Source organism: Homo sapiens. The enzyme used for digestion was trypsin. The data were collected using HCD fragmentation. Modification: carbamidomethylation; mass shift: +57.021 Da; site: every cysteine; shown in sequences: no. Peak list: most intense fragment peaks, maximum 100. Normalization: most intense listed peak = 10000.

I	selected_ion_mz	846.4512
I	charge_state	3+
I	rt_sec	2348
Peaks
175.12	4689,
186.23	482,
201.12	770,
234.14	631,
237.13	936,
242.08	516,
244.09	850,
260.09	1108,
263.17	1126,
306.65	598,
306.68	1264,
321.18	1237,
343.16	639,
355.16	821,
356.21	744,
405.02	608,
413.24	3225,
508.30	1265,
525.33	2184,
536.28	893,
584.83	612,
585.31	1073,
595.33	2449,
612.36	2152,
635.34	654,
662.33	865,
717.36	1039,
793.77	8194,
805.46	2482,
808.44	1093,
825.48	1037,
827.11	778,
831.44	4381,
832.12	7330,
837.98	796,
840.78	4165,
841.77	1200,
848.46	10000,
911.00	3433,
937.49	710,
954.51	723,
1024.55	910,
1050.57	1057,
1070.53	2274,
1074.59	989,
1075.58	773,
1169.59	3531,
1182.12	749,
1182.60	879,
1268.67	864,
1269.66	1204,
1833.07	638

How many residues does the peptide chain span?
Number of residues: 23.

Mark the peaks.
- 175.12: y(1)
- 525.33: y(4)
- 263.17: y(4)++
- 612.36: y(5)
- 306.68: y(5)++
- 356.21: y(6)++
- 825.48: y(7)
- 413.24: y(7)++
- 954.51: y(8)
- 584.83: y(10)++
- 635.34: y(11)++
- 911.00: y(17)++
- 793.77: y(22)+++
- 260.09: b(2)
- 717.36: b(6)
- 1070.53: b(10)
- 1169.59: b(11)
- 1268.67: b(12)
- 1182.12: b(22)++
- 508.30: y(4)-NH3
- 595.33: y(5)-NH3
- 808.44: y(7)-NH3
- 937.49: y(8)-NH3
- 1050.57: y(9)-NH3
- 1074.59: y(20)-NH3++
- 242.08: b(2)-H2O
- 355.16: b(3)-H2O
- 840.78: p-NH3+++
- 201.12: internal-VT
- 244.09: internal-EN
- 343.16: internal-ENV

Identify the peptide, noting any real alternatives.
[Carbamyl]-DTLTSRPAQGVVTTLENVSPPRR, 99%